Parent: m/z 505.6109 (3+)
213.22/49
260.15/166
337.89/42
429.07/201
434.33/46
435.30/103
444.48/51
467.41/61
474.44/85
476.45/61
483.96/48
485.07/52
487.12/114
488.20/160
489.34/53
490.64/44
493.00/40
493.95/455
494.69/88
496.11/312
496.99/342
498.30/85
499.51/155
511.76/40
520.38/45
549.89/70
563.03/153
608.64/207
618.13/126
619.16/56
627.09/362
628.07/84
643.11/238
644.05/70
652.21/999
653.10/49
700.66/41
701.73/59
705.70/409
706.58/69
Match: IVSPSDKNPTTSLR
Estimated confidence: high
Other candidates: nothing close
Elemental formula: C64H111N19O23; Calculated mass: 1513.8100 Da; Bond coverage: 4 of 13; Neutral mass: 1513.811 Da; Order taken from the database: I1-V2, P4-N8, P9-T10, T11-R14
Fragment matches: 652.21 = y12++ | 608.64 = y11++ | 476.45 = y4 | 213.22 = b2 | 520.38 = b10++ | 337.89 = y6++

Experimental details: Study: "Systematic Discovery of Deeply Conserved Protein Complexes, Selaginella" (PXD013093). Species sampled: Selaginella moellendorffii. Conditions of this sample: run type: fraction series; material: green tissue; extract: native protein extract, size exclusion chromatography; fraction: SEC fraction 06. Proteins were cut into peptides with trypsin. The experiment used Orbitrap Fusion Lumos as its mass spectrometer. Expect fragment mass errors of up to 0.5 m/z.